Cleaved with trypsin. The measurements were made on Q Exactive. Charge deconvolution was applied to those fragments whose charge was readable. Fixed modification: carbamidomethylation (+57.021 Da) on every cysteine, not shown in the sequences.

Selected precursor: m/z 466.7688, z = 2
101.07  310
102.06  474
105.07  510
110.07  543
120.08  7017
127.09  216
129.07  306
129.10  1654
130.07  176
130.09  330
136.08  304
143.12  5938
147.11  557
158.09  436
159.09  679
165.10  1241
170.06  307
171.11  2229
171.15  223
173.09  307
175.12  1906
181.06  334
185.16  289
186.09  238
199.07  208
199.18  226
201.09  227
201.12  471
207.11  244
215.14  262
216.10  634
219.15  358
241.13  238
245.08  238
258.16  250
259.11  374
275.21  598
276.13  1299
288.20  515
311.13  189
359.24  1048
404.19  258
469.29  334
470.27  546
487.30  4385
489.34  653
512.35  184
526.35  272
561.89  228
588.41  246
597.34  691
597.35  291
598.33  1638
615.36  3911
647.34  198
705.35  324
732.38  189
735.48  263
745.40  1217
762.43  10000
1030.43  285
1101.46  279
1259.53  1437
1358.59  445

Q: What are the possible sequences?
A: AVFQQALR, probability 0.99

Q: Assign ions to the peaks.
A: y1+ (175.12); y2+ (288.20); y3+ (359.24); y4+ (487.30); y5+ (615.36); y6+ (762.43); b2+ (171.11); y1-NH3+ (158.09); y4-H2O+ (469.29); y4-NH3+ (470.27); y5-NH3+ (598.33); y6-NH3+ (745.40); a2+ (143.12); int(FQ) (276.13); int(FQQ) (404.19); imm. Q (101.07); imm. F (120.08)

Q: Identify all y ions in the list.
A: y1, y2, y3, y4, y5 and y6.

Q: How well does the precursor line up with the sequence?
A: Calc. m/z 466.7693, error -1.0 ppm.

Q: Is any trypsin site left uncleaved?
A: The peptide contains none.

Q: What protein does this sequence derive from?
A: Sarcoplasmic reticulum glycoprotein, putative (Tb04.1H19.730, Q584E9), residues 206 to 213.